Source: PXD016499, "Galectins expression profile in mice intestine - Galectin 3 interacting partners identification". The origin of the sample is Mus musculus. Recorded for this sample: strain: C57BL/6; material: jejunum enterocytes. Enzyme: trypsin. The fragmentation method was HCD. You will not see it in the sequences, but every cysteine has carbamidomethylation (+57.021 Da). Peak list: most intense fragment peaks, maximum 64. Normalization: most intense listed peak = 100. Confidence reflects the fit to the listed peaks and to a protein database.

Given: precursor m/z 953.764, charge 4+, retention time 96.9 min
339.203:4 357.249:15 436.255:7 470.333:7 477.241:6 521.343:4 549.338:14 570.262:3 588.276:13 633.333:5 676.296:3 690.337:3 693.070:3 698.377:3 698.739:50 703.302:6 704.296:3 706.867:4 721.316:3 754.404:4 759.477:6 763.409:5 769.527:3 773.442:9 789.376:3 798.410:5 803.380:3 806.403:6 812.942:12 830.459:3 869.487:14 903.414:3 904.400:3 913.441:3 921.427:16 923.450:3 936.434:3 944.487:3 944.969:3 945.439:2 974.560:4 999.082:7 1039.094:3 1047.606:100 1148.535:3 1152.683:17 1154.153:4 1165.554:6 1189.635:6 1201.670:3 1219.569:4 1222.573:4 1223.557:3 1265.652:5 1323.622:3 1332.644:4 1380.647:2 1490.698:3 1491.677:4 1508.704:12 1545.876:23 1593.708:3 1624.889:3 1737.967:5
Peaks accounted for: y3 +PLK = 357.249; y4 +L = 470.333; y14 = 1545.876; y14^2 = 773.442; y18^2 = 999.082; y19^2 +P = 1047.606; y19^3 = 698.739; y21^2 +PL = 1152.683; b8 = 806.403; b9 +D = 921.427; b11 +PF = 1165.554; b12 +G = 1222.573; b13 +T = 1323.622; b14 +G = 1380.647; b15 +Q = 1508.704; y19-17^2 = 1039.094; b7-17 = 676.296; b8-17 = 789.376; b9-18 = 903.414; b9-17 = 904.400; b11-17 = 1148.535; b15-18 = 1490.698; b15-17 = 1491.677; internal QPL = 339.203; internal QPLP = 436.255; internal PPLQI = 549.338; internal PFGTGQ = 588.276
Proposed peptide: LSSSFGNLDPFGTGQPLPPLQIPQQSAQHSIVLPLK
Probability correct: 0.90
Elemental formula: C174H275N45O51
Theoretical neutral mass: 3811.0309 Da
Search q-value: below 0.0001
Protein match: Protein transport protein Sec31A (Sec31a, Q3UPL0)
Location: 349-384
Observed mass: 3811.027 Da
Stretches of unproven order: L1-L8, P10-F11, P16-L17, P19-I22, P23-V32, P34-K36